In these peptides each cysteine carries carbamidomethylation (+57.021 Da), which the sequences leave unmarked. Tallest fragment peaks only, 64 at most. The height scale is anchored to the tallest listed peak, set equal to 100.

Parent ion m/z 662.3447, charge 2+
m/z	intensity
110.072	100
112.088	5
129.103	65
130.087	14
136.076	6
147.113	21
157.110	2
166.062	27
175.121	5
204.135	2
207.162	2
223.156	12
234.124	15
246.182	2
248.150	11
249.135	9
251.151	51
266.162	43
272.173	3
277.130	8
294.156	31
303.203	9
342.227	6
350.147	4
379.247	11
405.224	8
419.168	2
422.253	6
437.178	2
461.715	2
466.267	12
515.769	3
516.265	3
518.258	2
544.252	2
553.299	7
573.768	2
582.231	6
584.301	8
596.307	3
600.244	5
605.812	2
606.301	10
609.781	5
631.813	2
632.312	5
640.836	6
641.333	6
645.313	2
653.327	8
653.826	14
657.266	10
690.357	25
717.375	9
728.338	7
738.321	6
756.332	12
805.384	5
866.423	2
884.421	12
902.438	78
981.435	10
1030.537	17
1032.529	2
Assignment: [Carbamyl]-IHKPDHSYGVK (secure)
Molecular formula: C59H90N18O17; Theoretical neutral mass: 1322.6731 Da; Explained intensity: 64%; Protein match: Collagen alpha-6(VI) chain (COL6A6, A6NMZ7); Measured neutral mass: 1322.675 Da; Stretches of unproven order: none
What each peak is:
H immonium: 110.072
y8: 902.438
a1: 129.103
a2: 266.162
b2: 294.156
y6: 690.357
y1: 147.113
y9: 1030.537
y1-NH3: 130.087
prec-NH3++: 653.826
y8-H2O: 884.421
y4: 466.267
int. PDHSYG: 657.266
y3: 303.203
y10++: 584.301
b3-NH3: 405.224
y5: 553.299
Y immonium: 136.076
b3: 422.253
y7: 805.384
int. PDHSY: 600.244
int. PDH: 350.147
y9++: 515.769
int. PDHS: 437.178
y2: 246.182

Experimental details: Sample species: Homo sapiens. Experimental condition: material: lung tissue; clinical group: adjacent non-tumor lung; method: label-free LC-MS/MS, Q Exactive, basic reversed-phase fractionation; fraction: bRPLC fraction 07. The enzyme used for digestion was trypsin. Frag. method: HCD.